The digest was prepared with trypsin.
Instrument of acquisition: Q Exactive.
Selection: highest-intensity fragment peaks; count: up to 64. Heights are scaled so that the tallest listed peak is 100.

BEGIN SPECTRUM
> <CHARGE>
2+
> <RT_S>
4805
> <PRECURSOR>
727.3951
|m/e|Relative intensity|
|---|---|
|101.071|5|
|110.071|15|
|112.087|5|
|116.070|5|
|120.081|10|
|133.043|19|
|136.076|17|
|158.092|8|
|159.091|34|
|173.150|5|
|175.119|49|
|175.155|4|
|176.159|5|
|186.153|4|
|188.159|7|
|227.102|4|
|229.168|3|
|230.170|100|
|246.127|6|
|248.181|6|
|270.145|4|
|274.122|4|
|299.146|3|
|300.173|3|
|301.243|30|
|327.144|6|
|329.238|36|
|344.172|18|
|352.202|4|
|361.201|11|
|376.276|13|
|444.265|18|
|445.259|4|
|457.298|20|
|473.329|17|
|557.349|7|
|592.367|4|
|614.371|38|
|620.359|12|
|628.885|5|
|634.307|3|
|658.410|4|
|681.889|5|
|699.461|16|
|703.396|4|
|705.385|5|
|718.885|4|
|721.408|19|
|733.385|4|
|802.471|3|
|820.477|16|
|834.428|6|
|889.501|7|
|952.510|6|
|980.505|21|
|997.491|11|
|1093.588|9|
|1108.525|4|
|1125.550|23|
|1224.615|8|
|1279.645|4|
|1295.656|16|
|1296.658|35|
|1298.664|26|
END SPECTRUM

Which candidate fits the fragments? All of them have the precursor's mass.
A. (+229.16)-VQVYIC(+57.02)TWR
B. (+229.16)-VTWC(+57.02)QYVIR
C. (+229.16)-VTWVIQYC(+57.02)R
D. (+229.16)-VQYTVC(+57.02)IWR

(+229.16)-VQYTVC(+57.02)IWR, labeled D.

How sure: high
Fragment annotation:
ion	m/z
y1 +R	175.119
y2 +W	361.201
y4 +C(+57.02)I	634.307
y5 +V	733.385
y6 +T	834.428
y7 +Y	997.491
y8 +Q	1125.550
b1 +(+229.16)-V	329.238
b2 +Q	457.298
b3 +Y	620.359
b4 +T	721.408
b5 +V	820.477
b6 +C(+57.02)	980.505
b7 +I	1093.588
y1-NH3	158.092
y2-NH3	344.172
y8-NH3	1108.525
b4-H2O	703.396
b5-H2O	802.471
a1	301.243
a3	592.367
a6	952.510
prec-NH3^2+	718.885
C(+57.02)I-CO internal	246.127
C(+57.02)I internal	274.122
IW internal	300.173
imm. Q	101.071
imm. R-NH3	112.087
imm. C(cam)	133.043
imm. Y	136.076
imm. W	159.091
cleaved tag	230.170